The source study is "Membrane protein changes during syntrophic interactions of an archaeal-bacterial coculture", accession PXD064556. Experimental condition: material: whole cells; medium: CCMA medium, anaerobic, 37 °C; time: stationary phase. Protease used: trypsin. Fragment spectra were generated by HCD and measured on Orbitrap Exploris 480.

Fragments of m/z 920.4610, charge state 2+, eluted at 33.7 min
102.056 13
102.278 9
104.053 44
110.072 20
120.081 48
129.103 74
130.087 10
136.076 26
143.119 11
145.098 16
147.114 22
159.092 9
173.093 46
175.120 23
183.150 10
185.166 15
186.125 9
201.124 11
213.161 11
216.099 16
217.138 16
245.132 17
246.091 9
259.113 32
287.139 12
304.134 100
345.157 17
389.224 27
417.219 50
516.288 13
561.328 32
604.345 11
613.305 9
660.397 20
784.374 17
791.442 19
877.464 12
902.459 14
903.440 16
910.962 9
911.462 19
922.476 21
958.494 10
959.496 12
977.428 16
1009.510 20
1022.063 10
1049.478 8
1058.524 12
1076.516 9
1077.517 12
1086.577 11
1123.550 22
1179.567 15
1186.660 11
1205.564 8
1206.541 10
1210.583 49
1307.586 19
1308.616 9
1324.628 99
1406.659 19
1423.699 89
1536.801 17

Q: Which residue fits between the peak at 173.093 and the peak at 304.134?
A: The peaks are 131.041 apart, matching methionine (M) with residue mass 131.040.

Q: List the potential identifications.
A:
1) TAMIVNSNSMMVSDLVK, 0.99

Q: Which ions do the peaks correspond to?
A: 304.13 (b3), 1324.63 (y12), 1423.70 (y13), 129.10 (y1-H2O), 417.22 (b4), 1210.58 (y11), 173.09 (b2), 104.05 (imm. M), 561.33 (y5), 389.22 (a4), 1123.55 (y10), 147.11 (y1), 922.48 (y8), 660.40 (y6), 1009.51 (y9), 1406.66 (y13-NH3), 791.44 (y7), 911.46 (precursor-H2O^2+), 245.13 (internal-MI), 145.10 (a2), 217.14 (internal-MI-CO), 185.17 (internal-IV-CO), 516.29 (b5), 213.16 (internal-IV), 130.09 (y1-NH3), 613.31 (b6-NH3), 1049.48 (b10)

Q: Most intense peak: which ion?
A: The signal at m/z 304.134 is annotated b3: the first 3 residues (TAM), charge 1+.

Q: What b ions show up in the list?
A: b2, b3, b4, b5 and b10.

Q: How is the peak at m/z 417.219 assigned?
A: m/z 417.219 = b4; the first 4 residues (TAMI), charge 1+.